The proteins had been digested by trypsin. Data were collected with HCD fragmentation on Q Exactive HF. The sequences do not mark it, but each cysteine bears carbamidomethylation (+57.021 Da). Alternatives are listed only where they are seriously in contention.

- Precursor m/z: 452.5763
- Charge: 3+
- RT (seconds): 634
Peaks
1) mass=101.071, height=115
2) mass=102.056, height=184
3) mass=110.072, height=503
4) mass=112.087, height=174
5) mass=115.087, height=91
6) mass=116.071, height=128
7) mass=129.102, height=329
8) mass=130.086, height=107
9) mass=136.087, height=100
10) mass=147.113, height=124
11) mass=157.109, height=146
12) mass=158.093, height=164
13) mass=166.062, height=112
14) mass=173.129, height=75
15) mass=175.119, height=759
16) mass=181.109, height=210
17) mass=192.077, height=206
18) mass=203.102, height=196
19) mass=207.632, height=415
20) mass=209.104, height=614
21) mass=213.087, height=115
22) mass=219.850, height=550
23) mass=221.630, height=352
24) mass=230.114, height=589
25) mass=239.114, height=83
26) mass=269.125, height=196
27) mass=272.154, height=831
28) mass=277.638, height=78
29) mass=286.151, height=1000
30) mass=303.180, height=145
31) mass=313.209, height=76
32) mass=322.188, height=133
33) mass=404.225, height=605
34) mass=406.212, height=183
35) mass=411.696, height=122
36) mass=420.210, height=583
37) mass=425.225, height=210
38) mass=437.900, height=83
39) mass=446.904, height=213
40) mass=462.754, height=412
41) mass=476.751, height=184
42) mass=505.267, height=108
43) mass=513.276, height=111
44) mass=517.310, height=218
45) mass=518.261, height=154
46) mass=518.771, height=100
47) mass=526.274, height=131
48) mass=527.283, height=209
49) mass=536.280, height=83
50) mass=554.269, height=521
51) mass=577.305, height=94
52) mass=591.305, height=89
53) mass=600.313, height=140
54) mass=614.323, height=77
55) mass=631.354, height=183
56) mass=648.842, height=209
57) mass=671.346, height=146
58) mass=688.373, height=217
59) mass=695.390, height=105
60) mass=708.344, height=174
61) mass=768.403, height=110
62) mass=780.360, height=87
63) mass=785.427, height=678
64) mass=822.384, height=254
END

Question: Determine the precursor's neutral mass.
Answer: Multiplying (m/z − 1.00728) by 3 gives a neutral mass of 1354.707 Da.

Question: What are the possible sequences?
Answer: RREEPGNITQR, probability 0.99

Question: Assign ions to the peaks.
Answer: 101.07 immonium Q, 102.06 immonium E, 112.09 immonium R-NH3, 157.11 b2²⁺, 158.09 y1-NH3, 175.12 y1, 221.63 b3²⁺, 230.11 TQ internal, 269.13 PGN internal, 277.64 b4-NH3²⁺, 286.15 b4²⁺, 303.18 y2, 313.21 b2, 404.23 y3, 411.70 b7-NH3²⁺, 420.21 b7²⁺, 425.23 b3-NH3, 446.90 p-NH3³⁺, 476.75 b8²⁺, 517.31 y4, 554.27 b4-NH3, 591.31 b10²⁺, 600.31 y10²⁺, 614.32 y5-NH3, 631.35 y5, 671.35 y6-NH3, 688.37 y6, 708.34 b6-NH3, 768.40 y7-NH3, 785.43 y7, 822.38 b7-NH3

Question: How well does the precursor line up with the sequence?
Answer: The computed m/z is 452.5761; the error is therefore +0.4 ppm.

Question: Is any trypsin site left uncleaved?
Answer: 2 altogether: after R1 and R2.